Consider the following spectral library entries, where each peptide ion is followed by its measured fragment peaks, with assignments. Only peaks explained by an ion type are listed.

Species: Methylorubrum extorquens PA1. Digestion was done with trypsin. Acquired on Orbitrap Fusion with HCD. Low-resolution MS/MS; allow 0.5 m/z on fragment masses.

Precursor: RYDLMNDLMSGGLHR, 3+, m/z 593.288
129.25; 0.08 <a1>,
175.11; 0.27 <y1>,
213.23; 0.08 <y3++>,
242.12; 0.08 <y4++>,
312.26; 0.08 <y2>,
313.75; 0.15 <y6++>,
370.22; 0.07 <y7-H2O++>,
379.19; 0.16 <y7++>,
455.19; 0.09 <b7++>,
482.28; 0.11 <y4>,
539.33; 0.31 <y5>,
540.28; 0.09 <y5 isotope>,
548.32; 0.35 <b4>,
567.88; 0.07 <b9-H2O++>,
626.34; 0.92 <y6>,
627.46; 0.16 <y6 isotope>,
672.49; 0.07 <y12++>,
679.39; 0.28 <b5>,
680.49; 0.10 <b5 isotope>,
757.40; 0.80 <y7>,
758.41; 0.09 <y7 isotope>,
908.41; 1.00 <b7>,
909.51; 0.33 <b7 isotope>,
1021.59; 0.38 <b8>
Certainty: 99%

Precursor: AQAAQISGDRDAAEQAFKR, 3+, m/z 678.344
175.18; 0.05 <y1>,
183.07; 0.09 <b2-NH3>,
200.14; 0.24 <b2>,
271.20; 0.12 <b3>,
342.13; 0.05 <b4>,
596.34; 0.06 <y10++>,
682.57; 0.07 <y12++>,
726.04; 0.24 <y13++>,
782.50; 0.32 <y14++>,
846.69; 0.26 <y15++>,
882.12; 0.21 <y16++>,
908.81; 0.09 <y17-H2O++ or y17-NH3++>,
917.70; 1.00 <y17++>
Certainty: 99%

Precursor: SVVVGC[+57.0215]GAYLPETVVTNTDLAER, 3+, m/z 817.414
159.12; 0.22 <a2>,
175.13; 0.17 <y1>,
187.16; 0.46 <b2>,
286.21; 0.83 <b3>,
358.19; 0.17 <y3-NH3>,
375.35; 0.29 <y3>,
385.23; 0.25 <b4>,
424.33; 0.24 <b5-H2O>,
488.24; 0.23 <y4>,
603.32; 0.24 <y5>,
704.47; 0.55 <y6>,
723.16; 0.37 <y13++>,
730.44; 0.16 <b8>,
919.59; 1.00 <y8>,
920.54; 0.46 <y8 isotope>,
978.57; 0.15 <a10>,
988.58; 0.26 <b10-H2O>,
1001.59; 0.15 <y9-NH3>,
1006.50; 0.28 <b10>,
1007.58; 0.22 <b10 isotope>,
1018.63; 0.87 <y9>,
1019.45; 0.48 <y9 isotope>
Certainty: 99%